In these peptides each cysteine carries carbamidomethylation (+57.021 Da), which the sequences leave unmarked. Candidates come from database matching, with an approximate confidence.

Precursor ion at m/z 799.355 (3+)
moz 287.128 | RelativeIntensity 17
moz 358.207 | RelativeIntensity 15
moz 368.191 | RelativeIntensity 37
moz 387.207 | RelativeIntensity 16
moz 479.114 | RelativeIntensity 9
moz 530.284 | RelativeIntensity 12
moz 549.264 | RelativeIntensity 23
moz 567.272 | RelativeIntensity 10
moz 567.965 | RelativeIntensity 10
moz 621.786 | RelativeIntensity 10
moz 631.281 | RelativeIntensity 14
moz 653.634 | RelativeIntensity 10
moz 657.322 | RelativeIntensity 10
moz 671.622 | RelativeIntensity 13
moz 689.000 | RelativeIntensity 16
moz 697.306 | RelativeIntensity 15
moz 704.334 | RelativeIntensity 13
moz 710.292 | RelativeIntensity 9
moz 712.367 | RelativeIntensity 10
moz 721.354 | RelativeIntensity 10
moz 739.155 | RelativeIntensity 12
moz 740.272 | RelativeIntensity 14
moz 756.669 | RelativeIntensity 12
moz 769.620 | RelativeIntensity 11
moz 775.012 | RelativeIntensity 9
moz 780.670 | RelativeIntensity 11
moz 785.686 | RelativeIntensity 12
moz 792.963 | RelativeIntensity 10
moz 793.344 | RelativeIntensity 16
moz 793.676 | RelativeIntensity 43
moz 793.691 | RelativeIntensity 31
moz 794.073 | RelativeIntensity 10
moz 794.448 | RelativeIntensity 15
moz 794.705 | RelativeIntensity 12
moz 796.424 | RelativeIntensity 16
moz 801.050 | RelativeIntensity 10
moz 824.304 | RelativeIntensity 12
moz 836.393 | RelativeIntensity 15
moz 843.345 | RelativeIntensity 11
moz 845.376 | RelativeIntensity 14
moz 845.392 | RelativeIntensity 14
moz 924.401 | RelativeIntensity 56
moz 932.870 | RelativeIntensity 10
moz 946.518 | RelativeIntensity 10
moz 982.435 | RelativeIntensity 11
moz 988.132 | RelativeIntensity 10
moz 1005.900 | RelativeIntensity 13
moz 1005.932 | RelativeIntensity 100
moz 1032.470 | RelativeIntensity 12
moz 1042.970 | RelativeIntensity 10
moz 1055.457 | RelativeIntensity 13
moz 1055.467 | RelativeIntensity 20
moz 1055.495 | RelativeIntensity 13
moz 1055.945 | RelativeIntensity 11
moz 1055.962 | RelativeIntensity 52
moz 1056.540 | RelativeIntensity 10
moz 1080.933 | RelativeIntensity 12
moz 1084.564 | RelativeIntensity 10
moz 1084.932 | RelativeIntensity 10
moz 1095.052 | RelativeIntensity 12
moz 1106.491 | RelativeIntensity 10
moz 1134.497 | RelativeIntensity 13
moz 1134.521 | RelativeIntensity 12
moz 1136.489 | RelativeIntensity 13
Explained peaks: 657.322 = y11++; 924.401 = y16++; 1005.932 = y17++ +Y; 1055.467 = y18++ +V; 1134.497 = y20++ +GT; 756.669 = y20+++; 549.264 = b6+; 740.272 = b14++; 368.191 = b5-H2O+; 793.344 = prec-H2O+++; 793.676 = prec-NH3+++
Possible sequences: {"GAGTVYCDGDSCHVVEESNVLK": "90%"}
Mods: only the fixed ones
Formula: C98H154N28O38S2
Calculated monoisotopic mass: 2395.0420 Da
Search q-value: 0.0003
Taxon: Candidatus Lokiarchaeum
Order taken from the database: G1-A2, G3-T4, C7-S11, C12-V14, V15-K22

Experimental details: Sampled organism(s): Candidatus Lokiarchaeum ossiferum. Digestion: trypsin. What were the spectra measured on? timsTOF HT.